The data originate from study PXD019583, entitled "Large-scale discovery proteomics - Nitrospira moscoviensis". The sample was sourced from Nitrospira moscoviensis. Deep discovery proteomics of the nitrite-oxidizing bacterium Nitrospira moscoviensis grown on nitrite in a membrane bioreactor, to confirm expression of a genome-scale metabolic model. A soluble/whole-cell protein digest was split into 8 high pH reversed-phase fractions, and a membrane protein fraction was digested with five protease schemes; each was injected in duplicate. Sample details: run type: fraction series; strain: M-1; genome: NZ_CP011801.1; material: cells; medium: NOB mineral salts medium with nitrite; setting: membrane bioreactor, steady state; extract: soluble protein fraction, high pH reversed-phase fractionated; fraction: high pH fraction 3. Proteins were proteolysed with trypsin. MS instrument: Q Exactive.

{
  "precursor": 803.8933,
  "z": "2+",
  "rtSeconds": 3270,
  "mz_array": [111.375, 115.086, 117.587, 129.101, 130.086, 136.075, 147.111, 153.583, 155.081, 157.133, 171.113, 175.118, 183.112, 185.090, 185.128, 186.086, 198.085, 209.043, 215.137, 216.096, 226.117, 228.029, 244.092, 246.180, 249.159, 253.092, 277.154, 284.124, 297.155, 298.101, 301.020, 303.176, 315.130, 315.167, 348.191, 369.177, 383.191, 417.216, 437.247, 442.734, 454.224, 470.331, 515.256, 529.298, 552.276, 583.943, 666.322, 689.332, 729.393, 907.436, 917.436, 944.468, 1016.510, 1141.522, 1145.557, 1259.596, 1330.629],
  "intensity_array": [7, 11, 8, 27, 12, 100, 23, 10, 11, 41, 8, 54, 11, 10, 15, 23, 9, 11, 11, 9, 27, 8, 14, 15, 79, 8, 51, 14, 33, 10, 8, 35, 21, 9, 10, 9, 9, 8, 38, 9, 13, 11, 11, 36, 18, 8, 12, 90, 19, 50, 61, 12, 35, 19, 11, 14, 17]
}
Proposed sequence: LYANEVLDHDYVR
Estimated confidence: 99%
Lower-ranked matches: none found
Molecular formula: C72H107N19O23
Share of listed intensity explained: 52%
Bonds covered: 9 of 12
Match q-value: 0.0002
Protein match: Uncharacterized protein (NITMOv2_3986, A0A0K2GHD6)
Protein positions: 277-289
Organism: Nitrospira moscoviensis
Neutral mass: 1605.772 Da
Fragment matches: 136.075 Y immonium, 175.118 y1, 186.086 internal AN, 216.096 internal NE-CO, 244.092 internal NE, 249.159 a2, 253.092 internal DH, 277.154 b2, 315.130 internal ANE, 348.191 b3, 437.247 y3, 552.276 y4, 689.332 y5, 917.436 y7, 1016.510 y8, 1145.557 y9, 1259.596 y10, 1330.629 y11